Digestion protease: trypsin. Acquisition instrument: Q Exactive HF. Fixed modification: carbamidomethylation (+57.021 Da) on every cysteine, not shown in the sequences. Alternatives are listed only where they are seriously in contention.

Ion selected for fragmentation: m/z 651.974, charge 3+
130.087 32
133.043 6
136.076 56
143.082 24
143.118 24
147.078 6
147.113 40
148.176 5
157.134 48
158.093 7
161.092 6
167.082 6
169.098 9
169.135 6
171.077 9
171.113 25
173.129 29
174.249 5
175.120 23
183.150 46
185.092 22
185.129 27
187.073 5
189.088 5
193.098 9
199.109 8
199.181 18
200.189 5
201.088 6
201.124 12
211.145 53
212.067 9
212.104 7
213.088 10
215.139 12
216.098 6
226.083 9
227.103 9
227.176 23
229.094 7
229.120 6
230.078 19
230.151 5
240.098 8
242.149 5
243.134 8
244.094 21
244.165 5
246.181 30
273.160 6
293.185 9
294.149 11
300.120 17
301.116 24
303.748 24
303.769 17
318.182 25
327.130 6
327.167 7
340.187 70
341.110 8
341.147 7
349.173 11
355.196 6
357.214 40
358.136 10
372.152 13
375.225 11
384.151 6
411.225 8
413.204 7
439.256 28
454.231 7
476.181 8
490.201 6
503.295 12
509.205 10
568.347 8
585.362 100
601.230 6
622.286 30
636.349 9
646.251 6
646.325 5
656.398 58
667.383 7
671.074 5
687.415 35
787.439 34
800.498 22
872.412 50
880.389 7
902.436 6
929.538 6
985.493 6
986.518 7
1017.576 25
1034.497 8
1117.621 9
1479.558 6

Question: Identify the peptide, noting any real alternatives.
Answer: AANDAGYFNNEMAPIEVK (prob. 99%)

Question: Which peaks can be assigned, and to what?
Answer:
147.11	y1 +K
246.18	y2 +V
375.23	y3 +E
585.36	y5 +PI
293.19	y5++
656.40	y6 +A
787.44	y7 +M
646.33	y11++
143.08	b2 +AA
372.15	b4 +ND
130.09	y1-NH3
357.21	y3-H2O
240.10	b3-NH3
646.25	b7-NH3
244.09	internal DAG
301.12	internal AND
340.19	internal PIE
358.14	internal NNE
411.23	internal APIE
439.26	internal PIEV
136.08	Imm-Y
Likely also present: ALTSEIALLQSR, 2+, precursor 651.38. Ions: y1 175.12, b2 185.13, y4 503.30, y6 687.42, y7 800.50, y8 929.54, y10 1117.62